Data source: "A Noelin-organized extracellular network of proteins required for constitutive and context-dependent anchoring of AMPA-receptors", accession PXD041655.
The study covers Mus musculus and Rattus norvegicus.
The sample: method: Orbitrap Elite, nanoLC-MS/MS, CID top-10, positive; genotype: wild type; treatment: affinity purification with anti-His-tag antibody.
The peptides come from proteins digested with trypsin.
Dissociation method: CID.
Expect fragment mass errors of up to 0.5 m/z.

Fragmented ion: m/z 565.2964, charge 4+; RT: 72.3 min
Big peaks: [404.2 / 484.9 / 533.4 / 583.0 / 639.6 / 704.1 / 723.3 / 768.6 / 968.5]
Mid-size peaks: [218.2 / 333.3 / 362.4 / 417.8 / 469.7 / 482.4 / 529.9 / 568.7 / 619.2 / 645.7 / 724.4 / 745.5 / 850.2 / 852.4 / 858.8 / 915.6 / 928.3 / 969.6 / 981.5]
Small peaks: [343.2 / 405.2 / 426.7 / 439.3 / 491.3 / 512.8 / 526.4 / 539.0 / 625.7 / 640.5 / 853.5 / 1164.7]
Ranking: {"MDELRPLIPVLEEYK[+27.9949]ADAK": "90%"}
Mods: formylation on K15; Mass error: -4.4 ppm; Matched intensity: 81%; Backbone bonds with an ion: 10 of 18; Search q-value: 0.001
Peaks accounted for: y2+ = 218.2 | y3+ = 333.3 | y4+ = 404.2 | y6+ = 723.3 | y6++ = 362.4 | y7+ = 852.4 | y7++ = 426.7 | y8+ = 981.5 | y8++ = 491.3 | y11++ = 645.7 | b8+ = 968.5 | b8++ = 484.9 | b9++ = 533.4 | b10+ = 1164.7 | b10++ = 583.0 | b11++ = 639.6 | b12++ = 704.1 | b13++ = 768.6 | b14++ = 850.2 | b15++ = 928.3 | b15+++ = 619.2 | y4+ isotope = 405.2 | y7+ isotope = 853.5 | b8+ isotope = 969.6